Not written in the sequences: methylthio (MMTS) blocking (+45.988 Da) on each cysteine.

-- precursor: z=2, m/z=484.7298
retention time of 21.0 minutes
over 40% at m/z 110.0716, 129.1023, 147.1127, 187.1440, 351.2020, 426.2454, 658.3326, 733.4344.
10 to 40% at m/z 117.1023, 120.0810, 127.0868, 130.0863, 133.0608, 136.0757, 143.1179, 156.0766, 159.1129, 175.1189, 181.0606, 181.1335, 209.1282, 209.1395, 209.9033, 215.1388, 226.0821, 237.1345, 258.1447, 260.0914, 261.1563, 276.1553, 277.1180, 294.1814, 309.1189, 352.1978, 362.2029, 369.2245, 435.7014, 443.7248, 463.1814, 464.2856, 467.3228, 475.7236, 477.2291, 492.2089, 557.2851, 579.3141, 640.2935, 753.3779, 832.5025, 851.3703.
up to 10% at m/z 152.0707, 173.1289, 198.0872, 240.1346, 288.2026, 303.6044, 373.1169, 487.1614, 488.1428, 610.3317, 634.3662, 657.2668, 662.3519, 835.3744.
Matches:
  QNM[Oxidation]DLGFK 99%
Modifications: oxidation on M3
Formula: C41H65N11O14S
Calculated mass: 967.4433 Da
Share of listed intensity explained: 26%
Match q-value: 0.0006
Fragment annotation:
120.0810	F immonium
129.1023	y1-H2O
130.0863	y1-NH3
147.1127	y1
226.0821	b2-NH3
294.1814	y2
351.2020	y3
373.1169	b3-NH3
464.2856	y4
475.7236	parent-H2O²⁺
487.1614	b4-H2O
488.1428	b4-NH3
579.3141	y5
657.2668	b6-H2O
662.3519	y6-CH4SO

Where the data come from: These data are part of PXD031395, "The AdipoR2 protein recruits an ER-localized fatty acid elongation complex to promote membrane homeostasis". Organisms in this study: Caenorhabditis elegans and Homo sapiens. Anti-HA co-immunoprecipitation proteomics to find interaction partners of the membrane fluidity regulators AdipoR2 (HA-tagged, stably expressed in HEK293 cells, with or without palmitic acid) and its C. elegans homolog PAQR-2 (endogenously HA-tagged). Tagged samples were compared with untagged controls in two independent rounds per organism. Proteolytic enzyme: trypsin. The method of fragmentation was HCD.